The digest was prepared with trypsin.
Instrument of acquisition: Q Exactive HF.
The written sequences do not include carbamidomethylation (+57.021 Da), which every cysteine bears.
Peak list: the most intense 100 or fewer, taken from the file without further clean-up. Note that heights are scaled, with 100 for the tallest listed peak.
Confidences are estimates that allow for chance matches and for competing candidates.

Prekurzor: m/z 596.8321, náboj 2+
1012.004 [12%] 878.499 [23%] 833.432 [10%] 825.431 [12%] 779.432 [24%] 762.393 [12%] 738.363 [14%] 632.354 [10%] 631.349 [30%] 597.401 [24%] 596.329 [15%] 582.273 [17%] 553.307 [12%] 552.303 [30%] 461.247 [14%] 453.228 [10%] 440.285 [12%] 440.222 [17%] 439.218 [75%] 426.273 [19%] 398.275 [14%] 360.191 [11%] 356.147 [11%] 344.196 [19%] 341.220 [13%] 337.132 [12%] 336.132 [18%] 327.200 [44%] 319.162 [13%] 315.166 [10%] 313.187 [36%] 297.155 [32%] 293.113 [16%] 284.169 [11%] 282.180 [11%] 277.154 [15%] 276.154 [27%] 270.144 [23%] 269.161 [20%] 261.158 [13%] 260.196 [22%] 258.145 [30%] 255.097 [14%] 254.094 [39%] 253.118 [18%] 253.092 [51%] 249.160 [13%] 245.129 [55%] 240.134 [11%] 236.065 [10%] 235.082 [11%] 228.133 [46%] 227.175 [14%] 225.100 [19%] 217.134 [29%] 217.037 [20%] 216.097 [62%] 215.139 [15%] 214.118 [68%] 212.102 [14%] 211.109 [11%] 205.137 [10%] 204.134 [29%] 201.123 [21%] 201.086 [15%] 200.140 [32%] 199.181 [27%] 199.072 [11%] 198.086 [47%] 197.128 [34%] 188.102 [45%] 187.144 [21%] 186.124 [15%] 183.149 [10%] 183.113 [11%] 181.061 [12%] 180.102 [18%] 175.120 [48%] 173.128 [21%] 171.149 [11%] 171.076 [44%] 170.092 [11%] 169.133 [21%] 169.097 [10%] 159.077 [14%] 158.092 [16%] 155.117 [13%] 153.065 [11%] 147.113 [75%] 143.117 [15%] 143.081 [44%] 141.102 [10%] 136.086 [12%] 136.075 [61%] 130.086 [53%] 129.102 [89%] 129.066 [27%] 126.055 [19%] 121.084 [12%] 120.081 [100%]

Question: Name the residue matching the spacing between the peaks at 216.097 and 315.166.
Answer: The separation is 99.069, consistent with valine (V) at residue mass 99.068.

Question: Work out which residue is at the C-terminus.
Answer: The residue is lysine (K).

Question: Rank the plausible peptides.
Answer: NTVVNIIYEK - 99%

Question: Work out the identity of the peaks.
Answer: 129.102 is y1-H2O, 130.086 is y1-NH3, 136.075 is imm(Y), 147.113 is y1, 188.102 is a2, 198.086 is b2-H2O, 199.072 is b2-NH3, 216.097 is b2, 258.145 is y2-H2O, 276.154 is y2, 297.155 is b3-H2O, 313.187 is internal VVN, 315.166 is b3, 327.200 is internal VNI, 341.220 is internal NII, 426.273 is internal VVNI, 439.218 is y3, 440.222 is y3 isotope, 440.285 is internal VNII, 552.303 is y4, 553.307 is y4 isotope, 779.432 is y6, 878.499 is y7

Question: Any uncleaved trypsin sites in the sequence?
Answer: None present.

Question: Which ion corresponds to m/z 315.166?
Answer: The annotation at m/z 315.166 is b3, which stands for the first 3 residues (NTV), charge 1+.

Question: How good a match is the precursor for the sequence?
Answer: m/z calculated: 596.8322. Resulting error: -0.2 ppm.

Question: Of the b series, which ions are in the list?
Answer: b2 and b3.